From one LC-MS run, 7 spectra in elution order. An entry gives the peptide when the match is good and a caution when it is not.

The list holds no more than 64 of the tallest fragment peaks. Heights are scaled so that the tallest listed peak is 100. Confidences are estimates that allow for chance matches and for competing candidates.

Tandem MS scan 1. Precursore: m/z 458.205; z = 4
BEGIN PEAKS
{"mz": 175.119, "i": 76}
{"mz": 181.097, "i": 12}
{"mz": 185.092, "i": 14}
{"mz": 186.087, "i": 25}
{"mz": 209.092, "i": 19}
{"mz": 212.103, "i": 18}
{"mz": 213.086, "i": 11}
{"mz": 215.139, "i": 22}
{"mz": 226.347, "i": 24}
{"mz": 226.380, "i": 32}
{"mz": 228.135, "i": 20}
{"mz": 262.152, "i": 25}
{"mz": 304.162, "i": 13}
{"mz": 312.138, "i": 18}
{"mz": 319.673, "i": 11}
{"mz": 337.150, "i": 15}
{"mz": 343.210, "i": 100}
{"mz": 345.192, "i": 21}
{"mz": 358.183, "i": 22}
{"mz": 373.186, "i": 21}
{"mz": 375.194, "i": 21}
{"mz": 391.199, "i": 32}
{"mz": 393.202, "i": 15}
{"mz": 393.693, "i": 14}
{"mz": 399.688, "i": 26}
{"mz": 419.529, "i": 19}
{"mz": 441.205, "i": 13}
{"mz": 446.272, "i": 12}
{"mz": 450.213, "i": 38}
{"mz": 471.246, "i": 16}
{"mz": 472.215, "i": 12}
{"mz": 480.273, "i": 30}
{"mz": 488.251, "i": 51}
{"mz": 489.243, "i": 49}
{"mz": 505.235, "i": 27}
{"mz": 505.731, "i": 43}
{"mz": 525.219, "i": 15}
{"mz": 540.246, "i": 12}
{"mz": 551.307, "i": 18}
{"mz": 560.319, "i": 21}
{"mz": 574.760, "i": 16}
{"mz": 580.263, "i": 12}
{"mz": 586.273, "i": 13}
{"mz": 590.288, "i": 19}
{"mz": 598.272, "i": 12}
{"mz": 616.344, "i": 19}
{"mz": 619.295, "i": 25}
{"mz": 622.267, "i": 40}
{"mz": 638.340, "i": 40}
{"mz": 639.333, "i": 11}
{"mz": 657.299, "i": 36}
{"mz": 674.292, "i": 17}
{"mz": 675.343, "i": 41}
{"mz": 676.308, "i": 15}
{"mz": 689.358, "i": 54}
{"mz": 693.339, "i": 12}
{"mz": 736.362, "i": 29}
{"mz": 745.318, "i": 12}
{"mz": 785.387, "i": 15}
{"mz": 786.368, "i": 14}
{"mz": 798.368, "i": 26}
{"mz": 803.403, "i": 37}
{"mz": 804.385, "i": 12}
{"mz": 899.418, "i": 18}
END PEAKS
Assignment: KFDPM[+15.9949]GQQ[-17.0265]TC[+57.0215]SAHPAR
Reliability: moderate
Also possible: KFDPM[+15.9949]GQ[-17.0265]QTC[+57.0215]SAHPAR - very weak
What each peak is (top candidate):
y3	343.210
y1	175.119
b4	488.251
y9++	505.731
y6	638.340
y8++	450.213
b3	391.199
y4	480.273
y7++	399.688
y7	798.368
b3-H2O	373.186
y5	551.307
y8	899.418
b6-H2O	674.292
y8-H2O++	441.205
y11++	598.272
y6++	319.673

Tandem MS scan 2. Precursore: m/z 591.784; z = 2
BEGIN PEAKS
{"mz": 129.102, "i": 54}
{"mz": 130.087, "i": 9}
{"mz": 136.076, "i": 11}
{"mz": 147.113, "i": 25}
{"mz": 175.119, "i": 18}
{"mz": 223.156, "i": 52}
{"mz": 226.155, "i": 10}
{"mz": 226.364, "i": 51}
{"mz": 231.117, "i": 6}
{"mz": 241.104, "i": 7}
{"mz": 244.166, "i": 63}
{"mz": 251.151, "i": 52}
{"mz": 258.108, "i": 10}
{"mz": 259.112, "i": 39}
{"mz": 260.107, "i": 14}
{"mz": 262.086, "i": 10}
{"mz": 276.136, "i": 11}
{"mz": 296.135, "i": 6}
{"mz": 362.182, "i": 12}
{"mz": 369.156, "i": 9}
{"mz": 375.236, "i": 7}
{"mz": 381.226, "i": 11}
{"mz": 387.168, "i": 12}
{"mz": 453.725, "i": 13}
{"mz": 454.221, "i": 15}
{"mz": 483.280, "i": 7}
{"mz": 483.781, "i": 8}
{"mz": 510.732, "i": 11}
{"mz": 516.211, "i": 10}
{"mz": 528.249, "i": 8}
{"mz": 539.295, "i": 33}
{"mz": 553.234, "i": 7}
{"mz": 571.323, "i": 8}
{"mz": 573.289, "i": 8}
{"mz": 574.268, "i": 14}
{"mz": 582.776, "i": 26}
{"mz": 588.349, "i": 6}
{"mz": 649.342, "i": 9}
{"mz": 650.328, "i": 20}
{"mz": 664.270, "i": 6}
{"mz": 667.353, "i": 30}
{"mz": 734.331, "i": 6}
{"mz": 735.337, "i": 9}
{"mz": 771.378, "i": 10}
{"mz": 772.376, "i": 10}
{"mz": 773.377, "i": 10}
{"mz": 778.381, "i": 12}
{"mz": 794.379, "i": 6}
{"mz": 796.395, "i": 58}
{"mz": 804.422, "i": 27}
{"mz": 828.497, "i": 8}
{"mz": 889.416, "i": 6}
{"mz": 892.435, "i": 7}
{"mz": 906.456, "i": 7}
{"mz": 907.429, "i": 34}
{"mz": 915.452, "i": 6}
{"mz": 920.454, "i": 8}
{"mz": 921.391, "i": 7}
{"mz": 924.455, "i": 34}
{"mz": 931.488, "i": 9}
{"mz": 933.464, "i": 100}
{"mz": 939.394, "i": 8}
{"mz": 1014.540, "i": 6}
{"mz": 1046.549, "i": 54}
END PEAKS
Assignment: [+27.9949]-VMQEQGTHPK
Reliability: strong
Formula: C49H79N15O17S
What each peak is:
y2	244.166
y7	796.395
y1-H2O	129.102
b2	259.112
y8-NH3	907.429
y8	924.455
y5	539.295
y6	667.353
prec-H2O++	582.776
y1	147.113
y6-NH3	650.328
y8-NH3++	454.221
int. MQ	260.107
y8-H2O++	453.725
y7-H2O	778.381
b3	387.168
y3	381.226
int. QE	258.108
y2-H2O	226.155
b4	516.211
b3-H2O	369.156
y6-H2O	649.342
y1-NH3	130.087
y9++	528.249
b8	939.394
b2-H2O	241.104
b8-H2O	921.391
int. GTH	296.135
a2	231.117

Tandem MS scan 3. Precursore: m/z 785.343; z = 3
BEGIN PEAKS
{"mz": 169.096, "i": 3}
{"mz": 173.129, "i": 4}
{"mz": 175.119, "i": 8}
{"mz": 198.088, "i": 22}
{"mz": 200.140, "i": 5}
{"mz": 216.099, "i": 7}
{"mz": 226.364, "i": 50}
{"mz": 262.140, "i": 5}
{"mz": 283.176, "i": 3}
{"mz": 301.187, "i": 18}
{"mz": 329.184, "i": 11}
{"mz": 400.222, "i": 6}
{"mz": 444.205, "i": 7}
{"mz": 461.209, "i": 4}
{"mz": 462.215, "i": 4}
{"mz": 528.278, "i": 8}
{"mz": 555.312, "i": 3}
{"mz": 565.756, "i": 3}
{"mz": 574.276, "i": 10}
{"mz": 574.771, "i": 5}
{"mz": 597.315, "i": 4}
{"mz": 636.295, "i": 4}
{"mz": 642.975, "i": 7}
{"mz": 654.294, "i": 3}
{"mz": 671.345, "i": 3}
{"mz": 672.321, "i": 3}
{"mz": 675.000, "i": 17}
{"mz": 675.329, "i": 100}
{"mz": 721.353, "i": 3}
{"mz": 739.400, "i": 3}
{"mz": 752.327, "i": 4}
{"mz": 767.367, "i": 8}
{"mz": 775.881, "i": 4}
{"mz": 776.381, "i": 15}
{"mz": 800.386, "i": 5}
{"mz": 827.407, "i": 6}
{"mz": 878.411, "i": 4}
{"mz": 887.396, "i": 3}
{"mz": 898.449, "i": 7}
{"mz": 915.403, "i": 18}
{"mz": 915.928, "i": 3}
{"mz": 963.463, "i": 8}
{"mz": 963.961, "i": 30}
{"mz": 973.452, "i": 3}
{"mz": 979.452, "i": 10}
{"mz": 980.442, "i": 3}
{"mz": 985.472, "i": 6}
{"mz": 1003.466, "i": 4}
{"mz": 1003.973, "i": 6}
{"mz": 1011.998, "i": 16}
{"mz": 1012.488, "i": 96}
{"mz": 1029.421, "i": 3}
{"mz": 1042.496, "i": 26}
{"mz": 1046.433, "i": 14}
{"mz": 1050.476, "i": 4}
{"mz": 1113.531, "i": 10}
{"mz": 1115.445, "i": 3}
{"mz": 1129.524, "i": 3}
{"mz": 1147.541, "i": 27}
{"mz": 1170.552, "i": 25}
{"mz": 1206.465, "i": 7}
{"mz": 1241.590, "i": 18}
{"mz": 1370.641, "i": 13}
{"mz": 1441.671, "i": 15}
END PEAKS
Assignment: SIQGHNDYMC[+57.0215]PATNQC[+57.0215]TIDK with an M+1 precursor
Reliability: very strong
Formula: C95H149N29O35S3
What each peak is:
y10	1147.541
b8	915.403
a3	301.187
b9	1046.433
b3	329.184
y8	979.452
y10++	574.276
b10	1206.465
y2	262.140
a2	173.129
y7	878.411
y5	636.295
y9	1050.476
b7	752.327
b9-NH3	1029.421
y10-NH3++	565.756
y10-H2O	1129.524
a8	887.396
y11++	654.294

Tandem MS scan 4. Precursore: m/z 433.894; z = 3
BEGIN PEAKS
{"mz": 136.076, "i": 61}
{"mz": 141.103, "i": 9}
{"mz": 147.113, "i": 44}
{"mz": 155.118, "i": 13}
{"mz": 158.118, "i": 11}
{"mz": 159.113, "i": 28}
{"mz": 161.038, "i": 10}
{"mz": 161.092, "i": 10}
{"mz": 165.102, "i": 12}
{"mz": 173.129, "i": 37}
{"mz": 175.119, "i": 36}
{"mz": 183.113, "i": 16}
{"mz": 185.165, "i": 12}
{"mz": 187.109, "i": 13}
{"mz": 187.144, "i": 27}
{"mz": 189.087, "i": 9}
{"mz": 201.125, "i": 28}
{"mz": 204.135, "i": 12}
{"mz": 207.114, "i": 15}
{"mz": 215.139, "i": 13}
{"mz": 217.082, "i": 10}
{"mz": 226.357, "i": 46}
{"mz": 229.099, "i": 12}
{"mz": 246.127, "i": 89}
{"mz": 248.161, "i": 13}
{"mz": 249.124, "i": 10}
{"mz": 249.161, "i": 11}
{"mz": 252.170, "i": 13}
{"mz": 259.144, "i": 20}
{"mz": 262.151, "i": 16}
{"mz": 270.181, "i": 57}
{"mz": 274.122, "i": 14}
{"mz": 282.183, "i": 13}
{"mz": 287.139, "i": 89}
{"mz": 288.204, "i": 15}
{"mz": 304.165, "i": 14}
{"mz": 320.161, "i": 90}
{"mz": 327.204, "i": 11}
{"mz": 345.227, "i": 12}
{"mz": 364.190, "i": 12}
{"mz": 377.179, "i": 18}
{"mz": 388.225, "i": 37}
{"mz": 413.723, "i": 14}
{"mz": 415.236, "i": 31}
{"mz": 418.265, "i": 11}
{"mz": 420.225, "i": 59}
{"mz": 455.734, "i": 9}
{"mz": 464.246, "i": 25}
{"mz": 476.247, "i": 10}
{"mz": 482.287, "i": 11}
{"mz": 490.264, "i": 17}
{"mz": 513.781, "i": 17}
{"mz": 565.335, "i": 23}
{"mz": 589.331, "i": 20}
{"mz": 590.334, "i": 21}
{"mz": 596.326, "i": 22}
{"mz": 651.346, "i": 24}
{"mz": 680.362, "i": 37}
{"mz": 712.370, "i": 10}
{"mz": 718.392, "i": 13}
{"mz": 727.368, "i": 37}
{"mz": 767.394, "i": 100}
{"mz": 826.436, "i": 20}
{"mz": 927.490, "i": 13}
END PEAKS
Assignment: C[+57.0215]IVTVMNHGLR
Reliability: very strong
Formula: C54H94N18O15S2
What each peak is:
a2	246.127
y6	727.368
y1	175.119
y8++	464.246
y5	596.326
y7	826.436
y9++	513.781
y2	288.204
y7++	413.723
b2	274.122
y8	927.490
y3	345.227
y6++	364.190
y4	482.287
y8-NH3++	455.734

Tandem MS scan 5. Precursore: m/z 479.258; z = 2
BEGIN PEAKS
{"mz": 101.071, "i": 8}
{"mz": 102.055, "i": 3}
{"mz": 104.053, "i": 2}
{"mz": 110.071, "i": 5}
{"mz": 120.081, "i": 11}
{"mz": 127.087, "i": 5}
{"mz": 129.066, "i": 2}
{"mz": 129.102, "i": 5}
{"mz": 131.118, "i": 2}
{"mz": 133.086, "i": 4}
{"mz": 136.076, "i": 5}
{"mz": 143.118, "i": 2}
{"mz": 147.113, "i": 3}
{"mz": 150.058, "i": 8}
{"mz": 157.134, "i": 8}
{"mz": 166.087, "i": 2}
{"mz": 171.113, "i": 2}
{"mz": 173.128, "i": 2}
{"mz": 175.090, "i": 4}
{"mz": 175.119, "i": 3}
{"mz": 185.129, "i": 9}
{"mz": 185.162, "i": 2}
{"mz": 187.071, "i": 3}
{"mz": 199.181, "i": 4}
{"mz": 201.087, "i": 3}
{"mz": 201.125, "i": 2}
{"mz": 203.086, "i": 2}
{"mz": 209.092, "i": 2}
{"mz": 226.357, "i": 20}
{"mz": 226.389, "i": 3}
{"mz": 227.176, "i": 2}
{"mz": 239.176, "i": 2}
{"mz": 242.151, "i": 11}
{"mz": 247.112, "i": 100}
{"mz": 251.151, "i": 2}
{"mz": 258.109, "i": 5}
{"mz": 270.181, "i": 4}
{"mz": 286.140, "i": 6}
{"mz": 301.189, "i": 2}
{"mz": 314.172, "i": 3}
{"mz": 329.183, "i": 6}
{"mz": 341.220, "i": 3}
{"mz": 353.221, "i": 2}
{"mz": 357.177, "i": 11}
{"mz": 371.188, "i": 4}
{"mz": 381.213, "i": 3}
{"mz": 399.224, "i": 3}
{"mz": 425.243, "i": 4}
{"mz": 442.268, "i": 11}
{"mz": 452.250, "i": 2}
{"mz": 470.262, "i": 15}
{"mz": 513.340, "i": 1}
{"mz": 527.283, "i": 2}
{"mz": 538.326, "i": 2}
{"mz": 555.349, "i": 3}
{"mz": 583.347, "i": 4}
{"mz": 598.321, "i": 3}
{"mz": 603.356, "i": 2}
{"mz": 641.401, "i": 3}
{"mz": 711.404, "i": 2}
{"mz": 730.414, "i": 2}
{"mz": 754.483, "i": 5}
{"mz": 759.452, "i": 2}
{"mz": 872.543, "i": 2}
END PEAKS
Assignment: IAEGVLQPM
Reliability: very strong
Formula: C42H72N10O13S
What each peak is:
y2	247.112
b5	470.262
int. AEGV	357.177
int. LQ	242.151
a5	442.268
b2	185.129
immonium Q	101.071
a2	157.134
y1	150.058
int. EGV	286.140
int. AEG	258.109
b6	583.347
int. GVL	270.181
int. EGVL	399.224
a6	555.349
int. VLQ	341.220
b3	314.172
int. AE	201.087
immonium E	102.055
int. EG	187.071
b5-H2O	452.250
immonium M	104.053
b7	711.404

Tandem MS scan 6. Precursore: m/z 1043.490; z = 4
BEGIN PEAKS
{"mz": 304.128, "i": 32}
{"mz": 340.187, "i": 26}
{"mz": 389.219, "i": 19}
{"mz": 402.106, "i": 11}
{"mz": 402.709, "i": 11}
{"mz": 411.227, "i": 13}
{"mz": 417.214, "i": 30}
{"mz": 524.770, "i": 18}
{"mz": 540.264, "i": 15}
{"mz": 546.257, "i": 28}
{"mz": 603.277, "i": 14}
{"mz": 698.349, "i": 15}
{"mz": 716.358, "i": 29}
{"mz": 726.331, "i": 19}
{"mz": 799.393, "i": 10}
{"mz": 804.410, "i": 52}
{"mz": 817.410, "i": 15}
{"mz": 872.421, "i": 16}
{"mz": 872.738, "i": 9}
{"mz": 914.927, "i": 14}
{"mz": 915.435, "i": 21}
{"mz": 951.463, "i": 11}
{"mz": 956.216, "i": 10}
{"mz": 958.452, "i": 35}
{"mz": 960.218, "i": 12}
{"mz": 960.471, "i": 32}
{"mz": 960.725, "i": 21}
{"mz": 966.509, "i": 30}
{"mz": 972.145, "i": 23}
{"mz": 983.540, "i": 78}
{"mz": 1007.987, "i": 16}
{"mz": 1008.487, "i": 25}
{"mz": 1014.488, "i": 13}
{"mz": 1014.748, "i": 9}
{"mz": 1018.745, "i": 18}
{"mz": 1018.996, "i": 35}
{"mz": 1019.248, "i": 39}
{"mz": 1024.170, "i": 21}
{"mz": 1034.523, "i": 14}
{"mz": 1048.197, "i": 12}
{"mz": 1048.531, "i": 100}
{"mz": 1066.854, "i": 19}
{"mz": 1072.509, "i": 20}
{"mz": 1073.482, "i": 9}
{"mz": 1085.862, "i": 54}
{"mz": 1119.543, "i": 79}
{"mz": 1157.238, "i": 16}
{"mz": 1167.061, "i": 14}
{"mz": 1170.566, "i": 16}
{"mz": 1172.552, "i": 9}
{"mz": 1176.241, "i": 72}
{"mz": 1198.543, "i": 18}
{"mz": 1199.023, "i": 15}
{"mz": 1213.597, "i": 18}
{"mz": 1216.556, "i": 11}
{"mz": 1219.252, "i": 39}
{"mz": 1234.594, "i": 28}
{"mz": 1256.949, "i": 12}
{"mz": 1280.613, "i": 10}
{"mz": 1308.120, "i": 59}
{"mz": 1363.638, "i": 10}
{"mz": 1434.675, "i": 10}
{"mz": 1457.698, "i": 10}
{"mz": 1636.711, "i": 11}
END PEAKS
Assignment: WSSSAAAVAVQQC[+57.0215]HENDSPQLEPLEAEGEPFPDATTTAK with an M+2 precursor
Reliability: weak
Also possible: WSSSAAAVAVQQC[+57.0215]HEN[+0.9840]DSPQLEPLEAEGEPFPDATTTAK with an M+1 precursor - very weak
What each peak is (top candidate):
y10	1048.531
y8	804.410
y12	1234.594
y19++	1008.487
y10++	524.770
b22++	1198.543
y8++	402.709
y14	1434.675
y13	1363.638

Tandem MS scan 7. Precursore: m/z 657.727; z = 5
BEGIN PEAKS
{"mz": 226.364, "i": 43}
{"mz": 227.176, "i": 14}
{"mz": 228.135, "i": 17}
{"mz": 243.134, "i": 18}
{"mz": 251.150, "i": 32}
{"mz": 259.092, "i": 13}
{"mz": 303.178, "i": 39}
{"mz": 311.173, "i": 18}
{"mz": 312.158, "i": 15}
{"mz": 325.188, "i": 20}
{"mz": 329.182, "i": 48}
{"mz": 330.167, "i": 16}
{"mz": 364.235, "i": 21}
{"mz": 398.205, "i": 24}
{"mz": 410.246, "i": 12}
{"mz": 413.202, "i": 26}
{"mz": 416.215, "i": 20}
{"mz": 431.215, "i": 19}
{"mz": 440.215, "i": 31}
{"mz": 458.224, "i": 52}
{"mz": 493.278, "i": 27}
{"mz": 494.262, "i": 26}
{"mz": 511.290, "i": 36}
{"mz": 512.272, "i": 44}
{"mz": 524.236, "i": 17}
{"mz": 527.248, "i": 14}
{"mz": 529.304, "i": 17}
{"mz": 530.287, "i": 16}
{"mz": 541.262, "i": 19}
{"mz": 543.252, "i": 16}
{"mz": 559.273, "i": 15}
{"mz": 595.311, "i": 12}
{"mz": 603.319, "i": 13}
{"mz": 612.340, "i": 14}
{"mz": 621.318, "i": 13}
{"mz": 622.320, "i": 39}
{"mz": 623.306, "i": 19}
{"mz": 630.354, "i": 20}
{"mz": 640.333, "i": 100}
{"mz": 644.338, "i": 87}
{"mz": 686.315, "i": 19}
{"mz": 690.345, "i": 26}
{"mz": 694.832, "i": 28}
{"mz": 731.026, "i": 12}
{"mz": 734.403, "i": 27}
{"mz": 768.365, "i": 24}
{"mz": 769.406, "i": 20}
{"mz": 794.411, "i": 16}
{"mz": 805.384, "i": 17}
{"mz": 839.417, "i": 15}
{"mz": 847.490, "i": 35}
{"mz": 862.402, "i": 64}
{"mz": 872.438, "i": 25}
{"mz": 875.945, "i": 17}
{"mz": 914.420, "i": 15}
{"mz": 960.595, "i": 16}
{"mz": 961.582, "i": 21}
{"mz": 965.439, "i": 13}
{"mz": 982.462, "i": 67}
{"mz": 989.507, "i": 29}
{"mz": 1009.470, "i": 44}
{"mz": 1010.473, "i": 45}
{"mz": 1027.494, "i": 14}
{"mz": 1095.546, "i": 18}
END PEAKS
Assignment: ADNKFNKEQQNAFYEILHLPNLNEE[-18.0106]QR
Reliability: very weak
Also possible: ADNKFNKEQQNAFYEILHLPNLNE[-18.0106]EQR - very weak
What each peak is (top candidate):
y2	303.178
b12++	694.832
b13++	768.365
b12-NH3++	686.315
prec+++	1095.546
y4	543.252
b15++	914.420
b17++	1027.494
b18+++	731.026

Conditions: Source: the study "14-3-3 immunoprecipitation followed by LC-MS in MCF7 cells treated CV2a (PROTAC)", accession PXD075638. Organism of origin: Homo sapiens. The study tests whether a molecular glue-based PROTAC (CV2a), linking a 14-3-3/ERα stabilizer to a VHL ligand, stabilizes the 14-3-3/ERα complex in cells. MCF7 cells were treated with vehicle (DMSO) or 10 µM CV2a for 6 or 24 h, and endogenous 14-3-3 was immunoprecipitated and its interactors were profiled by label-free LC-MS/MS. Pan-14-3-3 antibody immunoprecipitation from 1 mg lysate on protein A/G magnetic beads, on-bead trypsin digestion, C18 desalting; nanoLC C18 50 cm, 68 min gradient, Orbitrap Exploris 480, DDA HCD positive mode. Experimental condition: strain: MCF7; material: cells; extract: pan-14-3-3 immunoprecipitation. Proteolysis: trypsin. Instrument: Orbitrap Exploris 480, HCD.